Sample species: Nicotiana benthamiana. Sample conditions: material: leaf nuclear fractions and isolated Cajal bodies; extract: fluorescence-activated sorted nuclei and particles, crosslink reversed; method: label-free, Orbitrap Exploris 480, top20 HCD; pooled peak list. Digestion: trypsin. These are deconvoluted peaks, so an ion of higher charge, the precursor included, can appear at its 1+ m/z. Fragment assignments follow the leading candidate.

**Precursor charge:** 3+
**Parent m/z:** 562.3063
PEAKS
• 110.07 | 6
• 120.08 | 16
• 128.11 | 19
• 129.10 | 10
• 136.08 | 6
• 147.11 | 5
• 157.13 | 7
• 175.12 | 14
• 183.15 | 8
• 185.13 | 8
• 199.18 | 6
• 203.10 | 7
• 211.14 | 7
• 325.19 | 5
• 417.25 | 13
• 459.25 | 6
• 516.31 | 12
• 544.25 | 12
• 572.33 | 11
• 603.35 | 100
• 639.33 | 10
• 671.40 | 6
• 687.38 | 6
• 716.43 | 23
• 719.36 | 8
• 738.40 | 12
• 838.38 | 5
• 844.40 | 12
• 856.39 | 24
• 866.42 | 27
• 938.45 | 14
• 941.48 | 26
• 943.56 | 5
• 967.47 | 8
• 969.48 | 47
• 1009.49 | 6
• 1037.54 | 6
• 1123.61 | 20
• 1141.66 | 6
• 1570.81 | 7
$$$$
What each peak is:
175.12	y1 +R
417.25	y3 +IE
516.31	y4 +V
603.35	y5 +S
716.43	y6 +I
943.56	y8 +NL
1141.66	y10 +PT
544.25	b4
856.39	b7 +PTN
969.48	b8 +L
838.38	b7-H2O
941.48	a8
110.07	immonium H
136.08	immonium Y
Candidates, best first:
1. DKYHPTNLISVIER, probability 99%
Molecular formula: C75H121N21O23; Intensity explained: 54%; Cleavages seen: 8 of 13; Neutral mass: 1683.897 Da; Order not fixed by the main ion series: D1-H4, P5-T6, I12-E13